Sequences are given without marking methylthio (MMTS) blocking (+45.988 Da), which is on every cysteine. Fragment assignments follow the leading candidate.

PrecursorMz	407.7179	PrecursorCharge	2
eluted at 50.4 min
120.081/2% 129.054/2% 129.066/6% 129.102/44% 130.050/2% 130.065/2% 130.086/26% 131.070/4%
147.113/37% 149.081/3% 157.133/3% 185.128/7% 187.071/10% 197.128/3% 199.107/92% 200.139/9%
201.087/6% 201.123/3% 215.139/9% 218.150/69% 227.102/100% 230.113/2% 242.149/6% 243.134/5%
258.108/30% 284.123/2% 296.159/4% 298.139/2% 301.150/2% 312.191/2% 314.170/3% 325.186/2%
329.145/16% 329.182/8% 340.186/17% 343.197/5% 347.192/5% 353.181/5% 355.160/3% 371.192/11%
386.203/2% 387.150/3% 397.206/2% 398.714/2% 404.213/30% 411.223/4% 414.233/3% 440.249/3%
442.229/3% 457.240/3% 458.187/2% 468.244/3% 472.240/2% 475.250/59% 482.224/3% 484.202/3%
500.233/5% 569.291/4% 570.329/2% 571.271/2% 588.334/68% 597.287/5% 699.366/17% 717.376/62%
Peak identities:
internal AG: 129.066
y(1)-H2O: 129.102
y(1)-NH3: 130.086
y(1): 147.113
internal LA-CO: 157.133
internal LA: 185.128
internal GE: 187.071
a(2): 199.107
y(2)-H2O: 200.139
internal EA: 201.087
y(2)-NH3: 201.123
internal EL-CO: 215.139
y(2): 218.150
b(2): 227.102
internal LAG: 242.149
internal EL: 243.134
internal AGE: 258.108
internal ELA-H2O: 296.159
a(3): 312.191
internal ELA: 314.170
internal AGEA: 329.145
y(3)-H2O: 329.182
b(3): 340.186
y(3): 347.192
internal ELAG: 371.192
y(4)-H2O: 386.203
precursor-H2O(2+): 398.714
y(4): 404.213
b(4): 411.223
a(5): 440.249
y(5)-H2O: 457.240
b(5): 468.244
y(5): 475.250
a(6): 569.291
y(6)-H2O: 570.329
y(6): 588.334
b(6): 597.287
y(7)-H2O: 699.366
y(7): 717.376
Suggested sequence: PELAGEAK (toss-up); or PEIAGEAK (toss-up)
Precursor neutral mass: 813.421 Da

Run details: Material from Marchantia polymorpha was analysed. Digestion of the proteins employed trypsin. Which instrument and fragmentation? Orbitrap Exploris 480 and HCD.